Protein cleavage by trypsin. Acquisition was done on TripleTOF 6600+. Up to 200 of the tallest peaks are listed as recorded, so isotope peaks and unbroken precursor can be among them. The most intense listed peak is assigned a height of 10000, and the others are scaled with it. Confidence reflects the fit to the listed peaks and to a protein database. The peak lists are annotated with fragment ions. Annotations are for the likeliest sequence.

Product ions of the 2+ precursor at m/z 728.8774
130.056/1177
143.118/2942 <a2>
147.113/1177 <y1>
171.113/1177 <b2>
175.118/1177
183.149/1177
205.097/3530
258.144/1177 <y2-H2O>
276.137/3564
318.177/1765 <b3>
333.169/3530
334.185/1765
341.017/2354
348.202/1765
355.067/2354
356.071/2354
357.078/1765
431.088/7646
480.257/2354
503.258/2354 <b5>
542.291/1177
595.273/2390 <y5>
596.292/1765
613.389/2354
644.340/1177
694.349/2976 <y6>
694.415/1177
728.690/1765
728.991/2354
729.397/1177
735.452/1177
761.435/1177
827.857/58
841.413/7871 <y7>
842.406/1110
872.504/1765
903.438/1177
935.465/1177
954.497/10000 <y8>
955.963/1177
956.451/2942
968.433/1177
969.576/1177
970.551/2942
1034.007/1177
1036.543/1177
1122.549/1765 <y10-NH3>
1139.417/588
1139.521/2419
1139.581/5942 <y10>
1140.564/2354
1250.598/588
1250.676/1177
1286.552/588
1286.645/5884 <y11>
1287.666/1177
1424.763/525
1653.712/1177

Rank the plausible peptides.
GLFGQLFVDFGEK, confident

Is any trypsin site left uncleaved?
None were missed.

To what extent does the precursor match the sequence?
The calculated value is m/z 728.8772, and the resulting error is +0.3 ppm.

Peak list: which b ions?
b2, b3 and b5.